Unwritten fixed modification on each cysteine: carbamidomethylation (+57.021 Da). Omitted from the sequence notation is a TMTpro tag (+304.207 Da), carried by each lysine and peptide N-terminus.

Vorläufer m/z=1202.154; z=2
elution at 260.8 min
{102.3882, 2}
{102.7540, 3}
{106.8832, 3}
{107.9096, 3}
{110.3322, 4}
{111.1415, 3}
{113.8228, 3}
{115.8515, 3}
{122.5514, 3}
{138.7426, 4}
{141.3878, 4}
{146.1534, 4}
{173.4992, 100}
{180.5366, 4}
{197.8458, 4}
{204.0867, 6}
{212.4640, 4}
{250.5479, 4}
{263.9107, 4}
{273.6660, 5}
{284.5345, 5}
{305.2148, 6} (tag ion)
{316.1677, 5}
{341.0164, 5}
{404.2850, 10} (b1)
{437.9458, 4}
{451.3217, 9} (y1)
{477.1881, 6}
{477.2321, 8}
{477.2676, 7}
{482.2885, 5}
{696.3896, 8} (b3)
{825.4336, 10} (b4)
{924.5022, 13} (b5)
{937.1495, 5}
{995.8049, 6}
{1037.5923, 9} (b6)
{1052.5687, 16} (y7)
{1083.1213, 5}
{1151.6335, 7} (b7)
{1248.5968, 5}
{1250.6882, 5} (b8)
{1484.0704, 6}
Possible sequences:
1. VYEEVLNVTPNDGFAK [0.99]
Mods: only the fixed ones
Bonds covered: 9 of 15
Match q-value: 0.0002
Protein match: Aspartyl/asparaginyl beta-hydroxylase (Asph, Q8BSY0)
Organism: Mus musculus
Stretches of unproven order: Y2-E3, P10-A15

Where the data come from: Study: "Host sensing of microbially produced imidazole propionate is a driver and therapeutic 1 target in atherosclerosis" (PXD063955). This sample is of Mus musculus origin. Peptides were generated by digestion with trypsin. Tandem mass spectra were obtained on Orbitrap Fusion by means of HCD fragmentation.